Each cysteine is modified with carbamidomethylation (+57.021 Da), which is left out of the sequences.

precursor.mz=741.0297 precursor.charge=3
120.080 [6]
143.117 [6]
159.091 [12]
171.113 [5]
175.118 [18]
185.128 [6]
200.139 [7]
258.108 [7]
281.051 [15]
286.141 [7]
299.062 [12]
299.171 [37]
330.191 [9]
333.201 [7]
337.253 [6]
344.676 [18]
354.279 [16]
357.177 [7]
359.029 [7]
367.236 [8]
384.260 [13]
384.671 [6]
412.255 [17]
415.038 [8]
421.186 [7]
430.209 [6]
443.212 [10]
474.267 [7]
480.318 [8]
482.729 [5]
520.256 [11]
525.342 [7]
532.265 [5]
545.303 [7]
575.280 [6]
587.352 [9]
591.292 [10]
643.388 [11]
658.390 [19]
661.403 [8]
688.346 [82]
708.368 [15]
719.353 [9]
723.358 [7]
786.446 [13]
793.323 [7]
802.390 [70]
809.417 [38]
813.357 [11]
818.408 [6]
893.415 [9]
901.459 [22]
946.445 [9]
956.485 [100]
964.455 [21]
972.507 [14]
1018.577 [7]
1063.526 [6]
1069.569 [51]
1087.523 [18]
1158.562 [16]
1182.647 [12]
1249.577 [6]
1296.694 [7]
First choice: ASSPFGQFAAVADAVNPAVMDR
Estimated probability: 0.99
Chemical formula: C97H149N27O31S | Theoretical neutral mass: 2220.0634 Da | Precursor error: +1.8 ppm | Explained intensity: 37% | Backbone bonds with an ion: 12 of 21 | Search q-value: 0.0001 | Source protein: Uncharacterized oxidoreductase Rv1543 (Rv1543, P9WGS1) | Position in protein: 277-298 | Organism: Mycobacterium tuberculosis | Neutral mass: 2220.067 Da | Order taken from the database: A1-A9, M20-D21
Peaks accounted for:
120.080 → immonium F
175.118 → y1
258.108 → internal-ADA
286.141 → internal-VAD
344.676 → y6^2+
357.177 → internal-AVAD
421.186 → y3
430.209 → internal-PFGQ
520.256 → y4
591.292 → y5
688.346 → y6
802.390 → y7
893.415 → b9
901.459 → y8
946.445 → b10-H2O
964.455 → b10
1063.526 → b11
1087.523 → y10
1158.562 → y11
1249.577 → b13
Likely co-fragmented peptide: LANLLFTYELQR (2+), giving b2 185.128, b3 299.171, b4 412.255, b5 525.342, y4 545.303, y5 708.368, y6 809.417, y7 956.485, y8 1069.569, y9 1182.647, y10 1296.694

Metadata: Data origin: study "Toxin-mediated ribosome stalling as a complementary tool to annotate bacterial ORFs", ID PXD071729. This sample is of Mycobacterium tuberculosis H37Rv origin. Digestion: trypsin. Measurements were performed with Orbitrap Eclipse as the instrument.